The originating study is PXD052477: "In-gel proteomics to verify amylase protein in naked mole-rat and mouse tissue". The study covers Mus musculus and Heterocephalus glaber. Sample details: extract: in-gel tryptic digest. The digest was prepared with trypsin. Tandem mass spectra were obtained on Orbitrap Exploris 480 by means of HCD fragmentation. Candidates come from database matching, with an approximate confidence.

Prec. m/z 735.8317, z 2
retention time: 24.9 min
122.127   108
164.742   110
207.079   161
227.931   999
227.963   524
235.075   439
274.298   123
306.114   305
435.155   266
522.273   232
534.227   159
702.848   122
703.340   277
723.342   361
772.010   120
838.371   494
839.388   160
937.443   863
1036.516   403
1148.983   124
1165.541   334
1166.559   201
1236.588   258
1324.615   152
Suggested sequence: M(+15.99)SAEVVDSNPYSR
Est. probability: 99%
Runners-up: nothing close
Precursor mass error: +2.2 ppm
Intensity explained: 59%
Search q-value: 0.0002
Protein match: Ubiquitin-like modifier-activating enzyme 5 (Uba5, G5BKR3)
Protein positions: 43-55
Precursor neutral mass: 1469.649 Da
Residues whose order the peaks leave open: M1-S2, S8-N9, P10-R13
Peak annotations:
y4: 522.273
y6: 723.342
y7: 838.371
y8: 937.443
y9: 1036.516
y10: 1165.541
y11: 1236.588
b2: 235.075
b3: 306.114
b4: 435.155
b5: 534.227
a2: 207.079